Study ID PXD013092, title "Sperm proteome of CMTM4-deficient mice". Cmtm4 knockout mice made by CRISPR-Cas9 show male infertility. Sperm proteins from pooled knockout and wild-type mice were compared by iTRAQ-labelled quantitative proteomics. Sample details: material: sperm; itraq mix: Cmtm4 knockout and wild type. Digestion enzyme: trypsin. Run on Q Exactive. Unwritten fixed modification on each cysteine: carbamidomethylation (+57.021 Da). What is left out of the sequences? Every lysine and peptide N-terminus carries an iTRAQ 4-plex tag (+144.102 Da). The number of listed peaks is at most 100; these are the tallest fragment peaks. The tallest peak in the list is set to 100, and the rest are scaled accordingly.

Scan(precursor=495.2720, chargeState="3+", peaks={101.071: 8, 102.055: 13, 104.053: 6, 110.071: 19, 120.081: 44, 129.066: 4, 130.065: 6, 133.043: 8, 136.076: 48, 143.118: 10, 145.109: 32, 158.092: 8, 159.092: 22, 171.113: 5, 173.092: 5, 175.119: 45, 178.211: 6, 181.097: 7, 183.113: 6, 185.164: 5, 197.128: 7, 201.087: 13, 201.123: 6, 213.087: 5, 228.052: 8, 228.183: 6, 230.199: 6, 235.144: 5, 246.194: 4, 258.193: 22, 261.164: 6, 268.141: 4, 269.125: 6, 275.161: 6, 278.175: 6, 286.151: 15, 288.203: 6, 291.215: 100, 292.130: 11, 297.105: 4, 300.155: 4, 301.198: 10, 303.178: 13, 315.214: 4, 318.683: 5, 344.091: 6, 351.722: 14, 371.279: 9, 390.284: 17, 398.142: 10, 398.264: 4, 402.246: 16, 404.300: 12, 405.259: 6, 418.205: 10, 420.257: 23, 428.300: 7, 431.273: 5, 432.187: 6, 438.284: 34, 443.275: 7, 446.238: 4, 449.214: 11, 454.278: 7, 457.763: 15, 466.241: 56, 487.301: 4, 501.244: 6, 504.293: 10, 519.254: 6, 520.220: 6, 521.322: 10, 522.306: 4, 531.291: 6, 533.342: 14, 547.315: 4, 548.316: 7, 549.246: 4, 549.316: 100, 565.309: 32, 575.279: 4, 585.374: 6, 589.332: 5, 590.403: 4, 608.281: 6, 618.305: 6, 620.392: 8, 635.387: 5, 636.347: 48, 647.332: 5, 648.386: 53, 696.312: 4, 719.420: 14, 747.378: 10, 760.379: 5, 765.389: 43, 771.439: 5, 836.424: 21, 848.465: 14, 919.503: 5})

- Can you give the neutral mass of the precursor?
  1482.794 Da. Working: subtract the proton mass 1.00728 from the m/z, then multiply by 3.

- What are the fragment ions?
  - immonium Q, 101.071
- immonium E, 102.055
- immonium Y, 136.076
- internal VA-CO, 143.118
- whole tag, 145.109
- y1-NH3, 158.092
- internal VA, 171.113
- internal AE-CO, 173.092
- y1, 175.119
- internal AE, 201.087
- a1, 230.199
- b1, 258.193
- y2-NH3, 286.151
- internal YQ, 292.130
- internal VAE, 300.155
- y2, 303.178
- y3-NH3, 449.214
- y3, 466.241
- a3, 521.322
- b3, 549.316
- y4, 565.309
- a4, 620.392
- y5, 636.347
- b4, 648.386
- b5, 719.420
- y6-H2O, 747.378
- y6, 765.389
- y7, 836.424
- b6, 848.465
- b7, 919.503

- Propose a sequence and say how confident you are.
  LYQVAEAVYQR (99%)

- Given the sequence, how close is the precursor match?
  The calculated m/z comes out at 495.2724, for an error of -0.7 ppm.

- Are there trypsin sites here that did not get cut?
  Missed cleavages: none.

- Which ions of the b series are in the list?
  b1, b3, b4, b5, b6 and b7.